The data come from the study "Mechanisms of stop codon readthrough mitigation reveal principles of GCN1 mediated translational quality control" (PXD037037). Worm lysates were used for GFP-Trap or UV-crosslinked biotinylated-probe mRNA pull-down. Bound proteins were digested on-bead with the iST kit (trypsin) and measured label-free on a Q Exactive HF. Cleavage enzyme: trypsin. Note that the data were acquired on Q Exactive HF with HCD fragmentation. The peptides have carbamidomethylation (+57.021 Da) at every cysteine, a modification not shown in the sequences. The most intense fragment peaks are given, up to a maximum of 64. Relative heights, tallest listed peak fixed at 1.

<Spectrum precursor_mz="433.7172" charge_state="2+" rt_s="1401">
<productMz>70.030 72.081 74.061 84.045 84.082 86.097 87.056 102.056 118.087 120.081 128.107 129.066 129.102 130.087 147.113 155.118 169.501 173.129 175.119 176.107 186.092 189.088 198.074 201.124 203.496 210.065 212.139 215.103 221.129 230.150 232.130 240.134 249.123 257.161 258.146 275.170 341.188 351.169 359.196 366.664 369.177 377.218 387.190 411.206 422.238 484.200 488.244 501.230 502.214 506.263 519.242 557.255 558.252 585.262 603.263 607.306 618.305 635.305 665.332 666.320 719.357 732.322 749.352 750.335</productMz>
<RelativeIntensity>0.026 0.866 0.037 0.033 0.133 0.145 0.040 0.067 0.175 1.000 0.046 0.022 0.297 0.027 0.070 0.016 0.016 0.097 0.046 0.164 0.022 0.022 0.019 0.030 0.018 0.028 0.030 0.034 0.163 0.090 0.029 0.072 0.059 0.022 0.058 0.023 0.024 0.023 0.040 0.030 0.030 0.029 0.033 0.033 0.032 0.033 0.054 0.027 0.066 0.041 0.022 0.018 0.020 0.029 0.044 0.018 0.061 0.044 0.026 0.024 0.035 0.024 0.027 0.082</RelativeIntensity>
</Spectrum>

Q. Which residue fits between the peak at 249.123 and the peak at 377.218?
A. A difference of 128.095 is observed; it matches lysine (K), residue mass 128.095.

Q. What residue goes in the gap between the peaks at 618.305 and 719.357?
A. The observed gap, 101.052, agrees with the residue mass of threonine (T), 101.048.

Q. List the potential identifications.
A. FTKEENV, probability 0.99

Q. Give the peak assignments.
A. 118.087 y1, 232.130 y2, 618.305 y5, 719.357 y6, 249.123 b2, 377.218 b3, 506.263 b4, 635.305 b5, 749.352 b6, 215.103 y2-NH3, 488.244 b4-H2O, 732.322 b6-NH3, 366.664 b6-NH3²⁺, 221.129 a2, 607.306 a5, 212.139 internal TK-H2O, 230.150 internal TK, 240.134 internal KE-H2O, 258.146 internal KE, 359.196 internal TKE, 369.177 internal KEE-H2O, 387.190 internal KEE, 501.230 internal KEEN, 72.081 imm V, 74.061 imm T, 84.045 imm E-H2O, 84.082 imm K-NH3, 87.056 imm N, 102.056 imm E, 120.081 imm F

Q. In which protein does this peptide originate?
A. Large ribosomal subunit protein uL2 (rpl-8, Q9XVF7, Caenorhabditis elegans), residues 254 to 260.